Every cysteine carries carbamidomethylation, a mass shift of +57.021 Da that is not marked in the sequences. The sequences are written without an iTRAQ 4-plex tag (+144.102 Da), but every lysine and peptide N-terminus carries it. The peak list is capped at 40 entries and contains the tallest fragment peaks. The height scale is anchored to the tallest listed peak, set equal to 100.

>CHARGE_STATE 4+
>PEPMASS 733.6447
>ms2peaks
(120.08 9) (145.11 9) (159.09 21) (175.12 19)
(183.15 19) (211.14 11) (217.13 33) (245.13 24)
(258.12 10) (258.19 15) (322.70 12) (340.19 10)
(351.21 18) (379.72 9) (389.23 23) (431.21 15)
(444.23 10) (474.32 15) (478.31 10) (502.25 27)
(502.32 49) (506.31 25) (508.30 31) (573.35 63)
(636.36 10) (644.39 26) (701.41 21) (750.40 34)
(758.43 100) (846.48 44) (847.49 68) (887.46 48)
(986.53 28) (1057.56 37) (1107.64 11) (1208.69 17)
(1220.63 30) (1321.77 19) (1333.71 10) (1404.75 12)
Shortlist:
1. LMLAAGGPLEPFWALYAVHNQPHVR, near certain
Theoretical neutral mass: 2930.5500 Da
Error: -0.1 ppm
Share of listed intensity explained: 77%
Bond coverage: 17 of 24
Observed mass: 2930.550 Da
Residues whose order the peaks leave open: P8-W13, P22-V24
Fragment annotation:
758.43,b7
573.35,b4
502.32,b3
887.46,y7
1057.56,y9
750.40,y6
217.13,int. PF-CO
508.30,y4
1220.63,y10
986.53,y8
502.25,int. PFWA
644.39,b5
245.13,int. PF
389.23,b2
701.41,b6
159.09,imm. W
183.15,int. PL-CO
175.12,y1
431.21,int. PFW
258.19,b1
474.32,a3
1404.75,y12
211.14,int. PL
258.12,int. WA
636.36,y5
340.19,int. PLE
1333.71,y11
444.23,y7++
145.11,intact tag
120.08,imm. F

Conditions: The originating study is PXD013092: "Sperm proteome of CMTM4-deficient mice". The analysed material came from Mus musculus. Sample details: material: sperm; itraq mix: Cmtm4 knockout and wild type. The digest was prepared with trypsin. Instrument: Q Exactive.